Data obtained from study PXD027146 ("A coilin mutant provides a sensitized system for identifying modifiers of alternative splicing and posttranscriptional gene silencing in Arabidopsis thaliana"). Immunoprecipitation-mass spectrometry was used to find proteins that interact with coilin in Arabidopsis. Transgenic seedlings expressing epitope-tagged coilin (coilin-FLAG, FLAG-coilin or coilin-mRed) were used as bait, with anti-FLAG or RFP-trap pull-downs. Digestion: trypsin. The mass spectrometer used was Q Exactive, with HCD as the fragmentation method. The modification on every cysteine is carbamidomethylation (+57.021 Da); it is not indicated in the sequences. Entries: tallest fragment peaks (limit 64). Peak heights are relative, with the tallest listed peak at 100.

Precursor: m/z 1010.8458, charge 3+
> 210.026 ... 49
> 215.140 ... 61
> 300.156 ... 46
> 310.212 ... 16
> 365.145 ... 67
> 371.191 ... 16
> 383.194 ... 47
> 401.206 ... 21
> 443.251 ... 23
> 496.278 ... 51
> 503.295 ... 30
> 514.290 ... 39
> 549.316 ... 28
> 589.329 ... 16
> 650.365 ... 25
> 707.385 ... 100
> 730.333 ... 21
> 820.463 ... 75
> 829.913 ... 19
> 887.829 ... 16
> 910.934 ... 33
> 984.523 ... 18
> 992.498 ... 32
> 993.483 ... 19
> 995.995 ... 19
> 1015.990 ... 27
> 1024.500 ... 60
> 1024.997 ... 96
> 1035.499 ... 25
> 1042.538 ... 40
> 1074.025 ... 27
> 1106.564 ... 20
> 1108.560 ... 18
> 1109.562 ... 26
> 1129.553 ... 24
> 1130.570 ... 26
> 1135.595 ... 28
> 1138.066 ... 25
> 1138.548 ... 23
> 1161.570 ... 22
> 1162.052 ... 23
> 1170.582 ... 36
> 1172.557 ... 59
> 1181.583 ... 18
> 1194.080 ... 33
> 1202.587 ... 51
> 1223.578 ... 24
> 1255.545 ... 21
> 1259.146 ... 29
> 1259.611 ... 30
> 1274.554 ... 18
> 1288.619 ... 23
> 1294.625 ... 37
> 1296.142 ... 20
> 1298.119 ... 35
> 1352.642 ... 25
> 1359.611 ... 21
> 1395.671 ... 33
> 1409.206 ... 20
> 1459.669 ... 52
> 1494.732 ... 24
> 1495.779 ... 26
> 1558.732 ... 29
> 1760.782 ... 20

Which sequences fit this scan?
TILDAIEQVGGIYVVTADHGNAEDM(ox)VKR
Reliability: 99%

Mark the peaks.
[(215.140, "b2"), (300.156, "int. LDA"), (310.212, "b3-H2O"), (371.191, "int. IEQ"), (443.251, "b4"), (496.278, "b5-H2O"), (514.290, "b5"), (549.316, "y4"), (730.333, "y13 2+"), (910.934, "y16 2+"), (992.498, "y19-CH4SO 2+"), (995.995, "y18 2+"), (1015.990, "y19-NH3 2+"), (1024.500, "y19 2+"), (1024.997, "y19 2+ isotope"), (1035.499, "y9"), (1074.025, "y20 2+"), (1108.560, "y10-CH4SO"), (1129.553, "y21-NH3 2+"), (1138.066, "y21 2+"), (1170.582, "y22-CH4SO 2+"), (1172.557, "y10"), (1194.080, "y22-NH3 2+"), (1202.587, "y22 2+"), (1223.578, "y11-CH4SO"), (1259.146, "y23 2+"), (1294.625, "y24 2+"), (1395.671, "y13-CH4SO"), (1459.669, "y13"), (1494.732, "y14-CH4SO"), (1558.732, "y14")]